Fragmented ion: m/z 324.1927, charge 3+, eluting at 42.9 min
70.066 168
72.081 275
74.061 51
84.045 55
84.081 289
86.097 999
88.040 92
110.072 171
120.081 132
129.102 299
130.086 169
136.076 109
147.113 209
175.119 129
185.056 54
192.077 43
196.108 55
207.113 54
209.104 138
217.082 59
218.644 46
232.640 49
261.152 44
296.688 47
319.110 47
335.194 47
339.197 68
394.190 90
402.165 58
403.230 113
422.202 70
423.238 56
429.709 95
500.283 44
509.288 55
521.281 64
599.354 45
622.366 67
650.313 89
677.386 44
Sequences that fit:
1) RIH[Carbamidomethyl]GVGFK (prob. 30%)
2) [Carbamidomethyl]-RIHGVGFK (prob. 15%)
3) none of these (prob. 55%)
Neutral mass: 969.556 Da
Annotation, assuming the first: 72.081 is imm V; 74.061 is y(1)++; 84.081 is imm K-NH3; 86.097 is imm L/I; 110.072 is imm H; 120.081 is imm F; 129.102 is y(1)-H2O; 130.086 is y(1)-NH3; 147.113 is y(1); 232.640 is b(3)++; 261.152 is b(4)++; 339.197 is b(6)++; 677.386 is b(6)

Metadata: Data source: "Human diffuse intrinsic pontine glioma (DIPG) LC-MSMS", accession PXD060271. The sample is from Homo sapiens. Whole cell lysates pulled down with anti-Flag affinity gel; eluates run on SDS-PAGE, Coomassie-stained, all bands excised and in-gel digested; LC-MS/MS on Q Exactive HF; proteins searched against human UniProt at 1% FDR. Protein cleavage by trypsin. The measurements used Q Exactive HF as the mass spectrometer and HCD for fragmentation.